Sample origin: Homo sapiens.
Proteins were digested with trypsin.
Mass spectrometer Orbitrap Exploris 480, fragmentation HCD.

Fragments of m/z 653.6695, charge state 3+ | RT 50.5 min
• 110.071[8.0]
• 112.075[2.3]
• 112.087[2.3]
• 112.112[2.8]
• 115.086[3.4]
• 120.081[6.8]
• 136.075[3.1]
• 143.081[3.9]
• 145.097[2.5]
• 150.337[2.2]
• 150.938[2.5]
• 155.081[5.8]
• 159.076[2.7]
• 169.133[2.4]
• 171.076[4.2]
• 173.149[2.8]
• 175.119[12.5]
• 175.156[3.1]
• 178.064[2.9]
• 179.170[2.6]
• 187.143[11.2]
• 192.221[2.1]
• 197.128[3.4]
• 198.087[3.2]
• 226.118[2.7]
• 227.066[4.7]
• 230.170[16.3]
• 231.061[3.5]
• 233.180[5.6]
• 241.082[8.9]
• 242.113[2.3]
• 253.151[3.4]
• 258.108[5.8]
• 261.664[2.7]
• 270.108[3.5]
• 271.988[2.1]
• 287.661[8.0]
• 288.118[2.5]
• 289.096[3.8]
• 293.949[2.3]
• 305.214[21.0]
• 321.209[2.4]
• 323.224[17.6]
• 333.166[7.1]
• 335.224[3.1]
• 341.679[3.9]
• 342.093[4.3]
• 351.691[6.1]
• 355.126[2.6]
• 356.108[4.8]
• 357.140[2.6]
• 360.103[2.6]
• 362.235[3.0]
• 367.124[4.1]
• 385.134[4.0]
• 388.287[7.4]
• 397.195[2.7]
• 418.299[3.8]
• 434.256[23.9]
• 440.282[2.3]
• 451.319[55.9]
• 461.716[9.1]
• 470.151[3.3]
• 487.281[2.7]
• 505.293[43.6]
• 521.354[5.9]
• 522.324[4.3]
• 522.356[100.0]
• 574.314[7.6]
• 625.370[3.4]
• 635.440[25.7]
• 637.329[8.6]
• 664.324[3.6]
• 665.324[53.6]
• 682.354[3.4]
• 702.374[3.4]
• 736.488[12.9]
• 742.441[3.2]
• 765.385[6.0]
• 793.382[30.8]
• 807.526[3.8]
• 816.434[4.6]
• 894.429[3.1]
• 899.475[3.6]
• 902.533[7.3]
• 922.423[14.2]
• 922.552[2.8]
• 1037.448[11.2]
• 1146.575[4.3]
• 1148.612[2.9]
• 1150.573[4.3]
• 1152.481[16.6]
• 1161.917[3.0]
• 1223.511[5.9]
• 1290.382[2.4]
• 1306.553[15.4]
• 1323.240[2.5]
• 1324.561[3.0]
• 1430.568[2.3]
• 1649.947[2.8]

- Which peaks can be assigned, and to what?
  y1 +K[TMTpro] at 451.32; y2 +A at 522.36; y3 +I at 635.44; y4 +T at 736.49; y5 +A at 807.53; y6 +D at 922.55; b1 +[TMTpro]-E at 434.26; b2 +A at 505.29; b3 +C[Carbamidomethyl] at 665.32; b4 +Q at 793.38; b5 +E at 922.42; b6 +D at 1037.45; b7 +D at 1152.48; b8 +A at 1223.51; b9 +T at 1324.56; y8-H2O at 1148.61; b2-H2O at 487.28; b9-H2O at 1306.55; a3 at 637.33; a4 at 765.39; a5 at 894.43; int. DD at 231.06; int. QE at 258.11; int. DAT-H2O at 270.11; int. DAT at 288.12; int. C[Carbamidomethyl]Q at 289.10; int. EDD-H2O at 342.09; int. EDD at 360.10; tag ion at 305.21

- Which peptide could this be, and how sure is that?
  [TMTpro]-EAC[Carbamidomethyl]QEDDATIAK[TMTpro]
Estimated confidence: 99%